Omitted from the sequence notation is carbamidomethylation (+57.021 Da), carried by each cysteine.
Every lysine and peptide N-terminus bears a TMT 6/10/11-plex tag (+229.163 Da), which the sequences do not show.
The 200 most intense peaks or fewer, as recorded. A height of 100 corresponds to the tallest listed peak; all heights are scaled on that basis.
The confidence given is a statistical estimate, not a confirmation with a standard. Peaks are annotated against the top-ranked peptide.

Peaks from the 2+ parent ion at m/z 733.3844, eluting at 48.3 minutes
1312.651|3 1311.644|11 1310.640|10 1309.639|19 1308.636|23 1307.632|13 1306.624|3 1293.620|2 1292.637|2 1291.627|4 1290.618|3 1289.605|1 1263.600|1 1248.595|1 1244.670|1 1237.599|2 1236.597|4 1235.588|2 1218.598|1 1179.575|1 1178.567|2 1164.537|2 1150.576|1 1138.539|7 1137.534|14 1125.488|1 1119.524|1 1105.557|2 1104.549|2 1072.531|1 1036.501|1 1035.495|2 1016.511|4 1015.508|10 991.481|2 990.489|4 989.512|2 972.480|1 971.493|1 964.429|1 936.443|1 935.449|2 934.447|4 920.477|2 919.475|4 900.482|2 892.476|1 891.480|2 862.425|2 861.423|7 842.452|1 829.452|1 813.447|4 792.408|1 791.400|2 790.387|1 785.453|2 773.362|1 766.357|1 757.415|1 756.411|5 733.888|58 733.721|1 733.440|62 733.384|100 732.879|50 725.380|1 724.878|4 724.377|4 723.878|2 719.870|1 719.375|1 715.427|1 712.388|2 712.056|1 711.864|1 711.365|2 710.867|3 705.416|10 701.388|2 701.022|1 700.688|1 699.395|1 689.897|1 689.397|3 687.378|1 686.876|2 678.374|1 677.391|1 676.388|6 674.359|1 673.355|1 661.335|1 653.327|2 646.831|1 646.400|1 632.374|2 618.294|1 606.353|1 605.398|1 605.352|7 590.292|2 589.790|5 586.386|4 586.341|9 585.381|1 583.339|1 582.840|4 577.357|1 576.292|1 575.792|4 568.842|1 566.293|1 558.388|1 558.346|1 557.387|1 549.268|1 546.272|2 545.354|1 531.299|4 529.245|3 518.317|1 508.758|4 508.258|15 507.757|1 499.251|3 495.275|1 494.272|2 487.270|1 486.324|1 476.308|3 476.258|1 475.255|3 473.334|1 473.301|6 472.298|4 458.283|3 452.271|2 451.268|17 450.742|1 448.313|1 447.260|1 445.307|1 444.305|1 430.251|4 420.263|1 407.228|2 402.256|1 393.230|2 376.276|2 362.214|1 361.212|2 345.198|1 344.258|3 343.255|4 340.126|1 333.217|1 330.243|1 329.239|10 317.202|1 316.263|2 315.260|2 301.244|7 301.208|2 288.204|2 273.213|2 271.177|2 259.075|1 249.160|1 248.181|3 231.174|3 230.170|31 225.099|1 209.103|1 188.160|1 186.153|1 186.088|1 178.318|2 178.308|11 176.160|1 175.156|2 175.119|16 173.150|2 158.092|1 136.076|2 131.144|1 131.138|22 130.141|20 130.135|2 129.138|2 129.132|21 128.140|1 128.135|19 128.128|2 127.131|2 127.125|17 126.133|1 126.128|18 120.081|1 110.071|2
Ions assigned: y1 (175.119); y2 (288.204); y3 (451.268); y4 (566.293); y5 (653.327); y6 (790.387); y7 (861.423); y9 (1137.534); b1 (329.239); b2 (476.308); b3 (605.352); b4 (676.388); b5 (813.447); b5^2 (407.228); b6 (900.482); b6^2 (450.742); b7 (1015.508); b7^2 (508.258); b8 (1178.567); b8^2 (589.790); y1-NH3 (158.092); y2-NH3 (271.177); y4-NH3 (549.268); y6-NH3 (773.362); y9-H2O (1119.524); b7-H2O^2 (499.251); a1 (301.244); a2 (448.313); a3 (577.357); a5 (785.453); a8 (1150.576); precursor-H2O^2 (724.377); precursor^2 (733.384); int. HSD (340.126); imm. H (110.071); imm. F (120.081); imm. Y (136.076); tag ion (230.170); reporter ion (126.128); reporter ion (126.133); reporter ion (127.125); reporter ion (127.131); reporter ion (128.128); reporter ion (128.135); reporter ion (128.140); reporter ion (129.132); reporter ion (129.138); reporter ion (130.135); reporter ion (130.141); reporter ion (131.138); reporter ion (131.144); tag ion iso1 (231.174); b1 iso1 (330.243); y3 iso1 (452.271); b7^2 iso1 (508.758); b8^2 iso1 (590.292); b3 iso1 (606.353); b4 iso1 (677.391); precursor-H2O^2 iso1 (724.878); precursor-H2O^2 iso2 (725.380); precursor^2 iso1 (733.888); y7 iso1 (862.425); b7 iso1 (1016.511); y9 iso1 (1138.539); b8 iso1 (1179.575)
First choice: VFEAHSDYIR (very strong)
PTMs: only the fixed ones; Matched intensity: 54%
Likely also present: MNPTPAETFAR, 2+, precursor 732.38. Ions: b2 (475.255); y4 (494.272); b4 (673.355); y9 (989.512); b9 (1218.598)

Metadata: The sample was taken from Arabidopsis thaliana. Experimental condition: strain: Col-4; material: seedlings; genotype: wild type; medium: half-strength Murashige and Skoog, 1% sucrose, agar; fraction: 5. Digestion protease: trypsin. How were the spectra acquired? On Orbitrap Fusion Lumos, using HCD.